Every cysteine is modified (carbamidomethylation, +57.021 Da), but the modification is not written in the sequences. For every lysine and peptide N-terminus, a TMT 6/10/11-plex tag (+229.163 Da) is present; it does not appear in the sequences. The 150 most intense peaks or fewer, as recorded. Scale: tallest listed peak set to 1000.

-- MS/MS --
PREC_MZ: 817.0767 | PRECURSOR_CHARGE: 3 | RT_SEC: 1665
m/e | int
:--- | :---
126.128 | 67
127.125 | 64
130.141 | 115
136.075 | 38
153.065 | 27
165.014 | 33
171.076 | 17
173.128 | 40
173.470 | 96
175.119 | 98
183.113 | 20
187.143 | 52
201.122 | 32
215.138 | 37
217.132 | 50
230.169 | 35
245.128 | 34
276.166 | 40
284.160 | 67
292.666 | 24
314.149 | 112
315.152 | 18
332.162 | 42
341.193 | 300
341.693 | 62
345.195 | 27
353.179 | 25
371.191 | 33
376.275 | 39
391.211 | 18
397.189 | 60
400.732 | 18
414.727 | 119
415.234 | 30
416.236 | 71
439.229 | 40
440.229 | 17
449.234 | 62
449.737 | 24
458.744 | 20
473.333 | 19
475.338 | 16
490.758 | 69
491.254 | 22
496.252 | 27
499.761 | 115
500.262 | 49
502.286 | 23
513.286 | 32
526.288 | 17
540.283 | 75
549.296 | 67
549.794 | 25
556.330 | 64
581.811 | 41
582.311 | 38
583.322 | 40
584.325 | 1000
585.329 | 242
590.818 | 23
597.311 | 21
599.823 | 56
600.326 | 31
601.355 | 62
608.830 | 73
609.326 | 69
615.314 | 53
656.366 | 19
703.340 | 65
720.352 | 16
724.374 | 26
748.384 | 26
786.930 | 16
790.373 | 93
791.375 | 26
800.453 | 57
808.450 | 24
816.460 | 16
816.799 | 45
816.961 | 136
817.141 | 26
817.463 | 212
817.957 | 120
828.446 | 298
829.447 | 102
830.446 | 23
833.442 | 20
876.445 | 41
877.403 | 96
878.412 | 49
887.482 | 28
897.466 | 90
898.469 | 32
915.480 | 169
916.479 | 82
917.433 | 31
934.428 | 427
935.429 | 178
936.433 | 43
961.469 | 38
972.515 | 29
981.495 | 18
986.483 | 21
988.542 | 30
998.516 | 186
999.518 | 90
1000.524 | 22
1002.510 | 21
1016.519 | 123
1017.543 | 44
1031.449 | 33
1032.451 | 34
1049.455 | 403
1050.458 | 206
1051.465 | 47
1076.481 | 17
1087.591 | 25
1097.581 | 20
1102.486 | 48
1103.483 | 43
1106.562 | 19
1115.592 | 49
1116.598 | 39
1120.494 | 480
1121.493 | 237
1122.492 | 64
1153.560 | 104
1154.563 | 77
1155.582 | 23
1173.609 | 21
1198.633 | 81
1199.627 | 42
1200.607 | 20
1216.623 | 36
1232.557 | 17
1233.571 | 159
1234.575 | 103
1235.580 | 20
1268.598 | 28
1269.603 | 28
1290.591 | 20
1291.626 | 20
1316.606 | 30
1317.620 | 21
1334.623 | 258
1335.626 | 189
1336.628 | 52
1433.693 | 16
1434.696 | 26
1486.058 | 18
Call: DAPAPFSTVTLADGSSYTYTR, probability 0.99
Mods: only the fixed ones; Chemical formula: C106[13C]4H166N25[15N]O37; Error: +2.9 ppm; Matched intensity: 68%; Protein: C-type lectin domain-containing protein (CHLRE_16g658800v5, A0A2K3CTD2); Residues: 26-46; Organism: Chlamydomonas reinhardtii; Measured neutral mass: 2448.208 Da; Termini: one end was not made by the enzyme
Annotation:
* 175.119 = y1+
* 276.166 = y2+
* 439.229 = y3+
* 540.283 = y4+
* 703.340 = y5+
* 790.373 = y6+
* 877.403 = y7+
* 934.428 = y8+
* 1049.455 = y9+
* 1120.494 = y10+
* 1233.571 = y11+
* 1334.623 = y12+
* 1433.693 = y13+
* 345.195 = b1+
* 416.236 = b2+
* 513.286 = b3+
* 584.325 = b4+
* 828.446 = b6+
* 915.480 = b7+
* 1016.519 = b8+
* 1115.592 = b9+
* 1216.623 = b10+
* 1031.449 = y9-H2O+
* 1102.486 = y10-H2O+
* 1316.606 = y12-H2O+
* 897.466 = b7-H2O+
* 998.516 = b8-H2O+
* 1097.581 = b9-H2O+
* 1198.633 = b10-H2O+
* 556.330 = a4+
* 800.453 = a6+
* 887.482 = a7+
* 173.128 = int. TV-CO
* 183.113 = int. TV-H2O
* 187.143 = int. TL-CO
* 201.122 = int. TV
* 215.138 = int. TL
* 217.132 = int. PF-CO
* 245.128 = int. PF
* 314.149 = int. PFS-H2O
* 332.162 = int. PFS
* 136.075 = immonium Y
* 230.169 = intact tag
* 126.128 = reporter ion
* 127.125 = reporter ion
* 130.141 = reporter ion
* 315.152 = int. PFS-H2O isotope
* 440.229 = y3+ isotope
* 585.329 = b4+ isotope
* 791.375 = y6+ isotope
* 829.447 = b6+ isotope
* 830.446 = b6+ 2nd isotope
* 878.412 = y7+ isotope
* 898.469 = b7-H2O+ isotope
* 916.479 = b7+ isotope
* 935.429 = y8+ isotope
* 936.433 = y8+ 2nd isotope
* 999.518 = b8-H2O+ isotope
* 1000.524 = b8-H2O+ 2nd isotope
* 1032.451 = y9-H2O+ isotope
* 1050.458 = y9+ isotope
* 1051.465 = y9+ 2nd isotope
* 1103.483 = y10-H2O+ isotope
* 1116.598 = b9+ isotope
* 1121.493 = y10+ isotope
* 1122.492 = y10+ 2nd isotope
* 1199.627 = b10-H2O+ isotope
* 1234.575 = y11+ isotope
* 1235.580 = y11+ 2nd isotope
* 1317.620 = y12-H2O+ isotope
* 1335.626 = y12+ isotope
* 1336.628 = y12+ 2nd isotope
* 1434.696 = y13+ isotope

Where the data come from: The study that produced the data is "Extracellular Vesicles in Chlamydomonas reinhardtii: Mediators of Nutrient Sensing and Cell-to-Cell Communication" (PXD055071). Organism(s): Chlamydomonas reinhardtii. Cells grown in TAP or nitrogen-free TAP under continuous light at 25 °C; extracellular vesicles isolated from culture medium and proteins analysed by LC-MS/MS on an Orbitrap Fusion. The sample: material: extracellular vesicles from culture medium. enzyme=trypsin. The instrument in this experiment was Orbitrap Fusion; ions were fragmented by HCD.